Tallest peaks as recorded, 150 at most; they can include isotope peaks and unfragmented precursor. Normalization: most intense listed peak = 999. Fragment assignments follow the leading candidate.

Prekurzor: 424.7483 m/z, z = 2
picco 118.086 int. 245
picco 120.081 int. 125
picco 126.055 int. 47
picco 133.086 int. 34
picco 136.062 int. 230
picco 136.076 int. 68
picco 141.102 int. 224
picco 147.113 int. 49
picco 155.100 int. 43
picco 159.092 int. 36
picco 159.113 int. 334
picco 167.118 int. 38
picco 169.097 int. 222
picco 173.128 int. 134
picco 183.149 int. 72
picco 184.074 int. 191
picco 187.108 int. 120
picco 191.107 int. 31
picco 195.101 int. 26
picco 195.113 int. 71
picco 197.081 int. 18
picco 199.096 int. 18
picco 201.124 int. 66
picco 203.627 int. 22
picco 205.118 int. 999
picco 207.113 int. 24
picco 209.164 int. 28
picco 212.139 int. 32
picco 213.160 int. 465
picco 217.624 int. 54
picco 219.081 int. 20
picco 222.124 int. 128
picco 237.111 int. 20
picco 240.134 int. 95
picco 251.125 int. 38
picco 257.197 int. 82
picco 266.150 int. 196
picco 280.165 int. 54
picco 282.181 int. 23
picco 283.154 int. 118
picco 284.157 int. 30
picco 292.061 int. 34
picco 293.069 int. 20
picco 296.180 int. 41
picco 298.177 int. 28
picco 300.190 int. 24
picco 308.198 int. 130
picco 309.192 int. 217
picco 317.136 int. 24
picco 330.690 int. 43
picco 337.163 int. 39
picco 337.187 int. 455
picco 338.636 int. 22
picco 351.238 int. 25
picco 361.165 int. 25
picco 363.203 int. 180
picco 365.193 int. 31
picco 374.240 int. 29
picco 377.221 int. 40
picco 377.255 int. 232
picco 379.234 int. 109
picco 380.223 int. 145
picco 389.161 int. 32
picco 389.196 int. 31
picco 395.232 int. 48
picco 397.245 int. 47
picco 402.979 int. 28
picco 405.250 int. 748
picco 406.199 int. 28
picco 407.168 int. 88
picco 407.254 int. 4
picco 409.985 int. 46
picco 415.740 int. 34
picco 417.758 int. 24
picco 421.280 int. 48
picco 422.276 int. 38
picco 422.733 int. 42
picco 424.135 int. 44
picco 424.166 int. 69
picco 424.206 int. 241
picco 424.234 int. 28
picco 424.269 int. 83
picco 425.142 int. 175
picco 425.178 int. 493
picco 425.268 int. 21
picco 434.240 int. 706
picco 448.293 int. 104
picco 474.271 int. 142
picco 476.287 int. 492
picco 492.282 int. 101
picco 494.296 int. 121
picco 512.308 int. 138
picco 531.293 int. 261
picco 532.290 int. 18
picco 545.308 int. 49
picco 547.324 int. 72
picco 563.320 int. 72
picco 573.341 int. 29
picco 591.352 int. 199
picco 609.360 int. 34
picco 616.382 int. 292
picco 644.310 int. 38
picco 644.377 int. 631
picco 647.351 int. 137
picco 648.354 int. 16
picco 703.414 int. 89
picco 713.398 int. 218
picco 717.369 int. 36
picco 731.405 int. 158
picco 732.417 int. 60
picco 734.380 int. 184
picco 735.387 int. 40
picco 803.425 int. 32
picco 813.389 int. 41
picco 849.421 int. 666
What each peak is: 118.086: y(1), 205.118: y(2), 512.308: y(5), 609.360: y(6), 169.097: b(2), 240.134: b(3), 337.187: b(4), 434.240: b(5), 531.293: b(6), 644.377: b(7), 731.405: b(8), 187.108: y(2)-H2O, 300.190: y(3)-H2O, 397.245: y(4)-H2O, 494.296: y(5)-H2O, 591.352: y(6)-H2O, 222.124: b(3)-H2O, 713.398: b(8)-H2O, 141.102: a(2), 212.139: a(3), 309.192: a(4), 616.382: a(7), 703.414: a(8), 415.740: precursor-H2O++, 266.150: int(PAP), 280.165: int(PLS-H2O), 298.177: int(PLS), 308.198: int(PPL), 363.203: int(PAPP), 395.232: int(PPLS), 405.250: int(PPPL), 492.282: int(PPPLS), 573.341: int(PAPPPL)
Likeliest peptide: APAPPPLSV, 0.98
Modifications: none
Elemental formula: C40H65N9O11
Monoisotopic mass: 847.4804 Da
Precursor mass error: +2.0 ppm
Share of listed intensity explained: 50%
Bonds covered: 7 of 8
Source protein: Immunoglobulin superfamily DCC subclass member 3 (IGDCC3, Q8IVU1)
Protein positions: 521-529
Taxon: Homo sapiens
Residues whose order the peaks leave open: A1-P2

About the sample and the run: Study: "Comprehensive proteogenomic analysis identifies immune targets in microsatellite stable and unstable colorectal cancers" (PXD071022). Species sampled: Homo sapiens. Conditions of this sample: material: primary tumor tissue (colon); clinical group: gastrointestinal stromal tumor; extract: HLA class I peptides (W6/32 immunoprecipitation). The spectra come from peptides that were not subjected to protease digestion. Measurements were performed with Orbitrap Ascend as the instrument.